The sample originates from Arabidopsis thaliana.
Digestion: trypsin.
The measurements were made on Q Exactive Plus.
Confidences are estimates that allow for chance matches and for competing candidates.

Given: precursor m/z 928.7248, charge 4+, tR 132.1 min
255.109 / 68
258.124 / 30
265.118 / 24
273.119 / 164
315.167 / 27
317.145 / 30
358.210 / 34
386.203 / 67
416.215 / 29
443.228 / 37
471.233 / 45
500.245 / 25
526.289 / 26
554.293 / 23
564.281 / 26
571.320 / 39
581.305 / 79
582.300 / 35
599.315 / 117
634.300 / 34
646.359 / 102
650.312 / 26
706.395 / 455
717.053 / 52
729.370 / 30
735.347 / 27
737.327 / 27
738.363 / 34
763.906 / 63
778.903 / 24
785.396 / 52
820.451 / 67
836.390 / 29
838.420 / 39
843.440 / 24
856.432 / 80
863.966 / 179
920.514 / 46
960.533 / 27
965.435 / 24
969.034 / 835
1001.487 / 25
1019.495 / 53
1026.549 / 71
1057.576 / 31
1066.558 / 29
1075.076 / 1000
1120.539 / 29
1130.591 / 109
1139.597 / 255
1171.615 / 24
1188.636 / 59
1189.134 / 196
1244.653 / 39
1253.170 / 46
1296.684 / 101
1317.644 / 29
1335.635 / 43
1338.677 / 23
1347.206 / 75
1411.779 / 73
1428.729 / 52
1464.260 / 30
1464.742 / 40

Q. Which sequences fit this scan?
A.
#1 GSQIGGVWAYTSQVEPDPLSLDPTRPVVHSSLYR (99%)

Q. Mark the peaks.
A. 255.109 is b3-H2O, 258.124 is WA internal, 265.118 is YT internal, 273.119 is b3, 315.167 is SQV internal, 317.145 is TSQ internal, 358.210 is a4, 386.203 is b4, 416.215 is TSQV internal, 443.228 is b5, 500.245 is b6, 526.289 is PLSLD internal, 571.320 is a7, 581.305 is b7-H2O, 599.315 is b7, 646.359 is y17+++, 706.395 is y12++, 717.053 is y19+++, 763.906 is y13++, 785.396 is b8, 820.451 is y14++, 838.420 is b9-H2O, 843.440 is y7-H2O, 856.432 is b9, 863.966 is y15++, 920.514 is y16++, 960.533 is y8, 969.034 is y17++, 1001.487 is b10-H2O, 1019.495 is b10, 1026.549 is y18++, 1057.576 is y9, 1066.558 is y19-NH3++, 1075.076 is y19++, 1120.539 is b11, 1130.591 is y20-H2O++, 1139.597 is y20++, 1189.134 is y21++, 1244.653 is y22-NH3++, 1253.170 is y22++, 1296.684 is y23++, 1335.635 is b13, 1338.677 is y24-NH3++, 1347.206 is y24++, 1411.779 is y12, 1428.729 is y25++, 1464.260 is y26++

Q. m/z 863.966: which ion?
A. The ion at m/z 863.966 is y15++, corresponding to the last 15 residues (SLDPTRPVVHSSLYR), charge 2+.

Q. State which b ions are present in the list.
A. b3, b4, b5, b6, b7, b8, b9, b10, b11 and b13.